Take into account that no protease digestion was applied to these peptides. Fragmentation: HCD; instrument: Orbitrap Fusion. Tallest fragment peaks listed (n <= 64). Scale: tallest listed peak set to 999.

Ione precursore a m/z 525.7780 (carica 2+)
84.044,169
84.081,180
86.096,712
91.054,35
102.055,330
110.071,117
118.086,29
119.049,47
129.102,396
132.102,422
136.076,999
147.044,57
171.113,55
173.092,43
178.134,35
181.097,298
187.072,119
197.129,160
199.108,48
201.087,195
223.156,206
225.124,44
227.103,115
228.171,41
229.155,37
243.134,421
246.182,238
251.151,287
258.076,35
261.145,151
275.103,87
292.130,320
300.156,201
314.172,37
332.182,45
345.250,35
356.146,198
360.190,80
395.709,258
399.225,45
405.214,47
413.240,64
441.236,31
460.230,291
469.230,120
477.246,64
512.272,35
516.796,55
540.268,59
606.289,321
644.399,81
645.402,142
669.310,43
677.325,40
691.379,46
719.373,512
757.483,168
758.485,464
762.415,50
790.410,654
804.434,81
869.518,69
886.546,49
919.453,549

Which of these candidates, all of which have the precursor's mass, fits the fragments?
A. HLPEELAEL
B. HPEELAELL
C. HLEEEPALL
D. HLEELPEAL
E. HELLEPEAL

HLPEELAEL, labeled A.

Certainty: 0.99
Assigned peaks:
84.044  Imm-E-18
86.096  Imm-L/I
102.055  Imm-E
110.071  Imm-H
132.102  y1
173.092  int(AE-28)
199.108  int(PE-28)
201.087  int(AE)
223.156  a2
227.103  int(PE)
243.134  y2-18
251.151  b2
261.145  y2
314.172  y3-18
332.182  y3
356.146  int(PEE)
360.190  b6^2
395.709  b7^2
460.230  b8^2
469.230  int(LPEE)
477.246  b4
540.268  int(PEELA)
606.289  b5
669.310  int(PEELAE)
691.379  a6
719.373  b6
762.415  a7
790.410  b7
919.453  b8
Likely co-fragmented peptide: YQLGELVKV (2+, m/z 524.81): y1 118.086, y2 246.182, b2 292.130, y3 345.250, b3 405.214, y6 644.399, y7 757.483